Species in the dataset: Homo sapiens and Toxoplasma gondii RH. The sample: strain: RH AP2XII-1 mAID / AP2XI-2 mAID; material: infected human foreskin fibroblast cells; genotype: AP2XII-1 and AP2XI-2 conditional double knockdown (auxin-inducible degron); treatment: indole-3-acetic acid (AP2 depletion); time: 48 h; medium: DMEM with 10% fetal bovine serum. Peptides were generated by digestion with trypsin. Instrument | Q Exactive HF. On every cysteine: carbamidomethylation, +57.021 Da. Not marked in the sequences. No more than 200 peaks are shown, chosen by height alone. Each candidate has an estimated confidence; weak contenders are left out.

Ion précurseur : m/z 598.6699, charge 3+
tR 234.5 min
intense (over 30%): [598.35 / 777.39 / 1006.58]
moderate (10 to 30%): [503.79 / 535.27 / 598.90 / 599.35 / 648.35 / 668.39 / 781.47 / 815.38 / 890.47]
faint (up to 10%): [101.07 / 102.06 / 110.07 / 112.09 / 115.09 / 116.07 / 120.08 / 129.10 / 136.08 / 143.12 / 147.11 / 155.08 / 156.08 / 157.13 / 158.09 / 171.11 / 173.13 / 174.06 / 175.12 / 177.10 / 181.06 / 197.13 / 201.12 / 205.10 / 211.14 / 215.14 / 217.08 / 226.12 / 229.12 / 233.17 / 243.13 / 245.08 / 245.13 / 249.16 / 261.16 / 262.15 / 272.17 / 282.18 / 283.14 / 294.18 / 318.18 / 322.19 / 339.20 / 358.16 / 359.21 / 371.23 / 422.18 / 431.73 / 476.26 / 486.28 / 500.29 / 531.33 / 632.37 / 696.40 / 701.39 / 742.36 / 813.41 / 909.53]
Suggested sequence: EDLIGFIPQIHGSVLR
P(correct): 99%
Intensity explained: 50%; Bonds covered: 8 of 15; Protein match: Putative GCN1 (BN1205_024090, A0A0F7UX84); Neutral mass: 1792.988 Da; Residues the ladder does not order: E1-D2, I4-I7, G12-L15
What each peak is: 175.12 (y1); 531.33 (y5); 668.39 (y6); 781.47 (y7); 909.53 (y8); 1006.58 (y9); 503.79 (y9++); 245.08 (b2); 358.16 (b3); 158.09 (y1-NH3); 102.06 (a1); 217.08 (a2); 143.12 (IG-CO internal); 171.11 (IG internal); 177.10 (GF-CO internal); 201.12 (DL-CO internal); 205.10 (GF internal); 211.14 (IP internal); 226.12 (PQ internal); 229.12 (DL internal); 233.17 (FI-CO internal); 261.16 (FI internal); 318.18 (IGF internal); 339.20 (IPQ internal); 476.26 (PQIH internal); 486.28 (FIPQ internal); 101.07 (imm Q); 110.07 (imm H); 112.09 (imm R-NH3); 120.08 (imm F)